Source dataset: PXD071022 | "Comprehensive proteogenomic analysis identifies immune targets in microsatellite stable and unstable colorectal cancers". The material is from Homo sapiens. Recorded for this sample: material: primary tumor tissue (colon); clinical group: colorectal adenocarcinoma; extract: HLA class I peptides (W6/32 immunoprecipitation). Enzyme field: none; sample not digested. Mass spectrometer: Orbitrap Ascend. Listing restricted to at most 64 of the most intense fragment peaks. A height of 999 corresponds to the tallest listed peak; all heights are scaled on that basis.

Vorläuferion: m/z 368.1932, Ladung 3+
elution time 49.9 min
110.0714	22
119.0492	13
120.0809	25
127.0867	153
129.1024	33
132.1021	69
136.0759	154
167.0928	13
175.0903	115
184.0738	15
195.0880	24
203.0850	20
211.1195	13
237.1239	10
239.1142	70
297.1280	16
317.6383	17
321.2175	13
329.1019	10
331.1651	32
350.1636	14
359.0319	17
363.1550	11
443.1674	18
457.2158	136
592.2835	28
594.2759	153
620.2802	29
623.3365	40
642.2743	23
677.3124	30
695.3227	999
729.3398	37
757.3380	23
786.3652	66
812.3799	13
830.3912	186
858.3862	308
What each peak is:
- 110.0714: H immonium
- 132.1021: y1
- 136.0759: Y immonium
- 211.1195: a2
- 239.1142: b2
- 457.2158: ARND internal
- 677.3124: b6-H2O
- 695.3227: b6
- 830.3912: a7
- 858.3862: b7
Top candidate: THARNDYLL [high, 99%]
Mods: none | Monoisotopic mass: 1101.5567 Da | Precursor error: +1.0 ppm | Share of listed intensity explained: 67% | Cleavages seen: 4 of 8 | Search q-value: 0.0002 | Species: Homo sapiens | Neutral mass: 1101.558 Da | Order taken from the database: T1-H2, A3-D6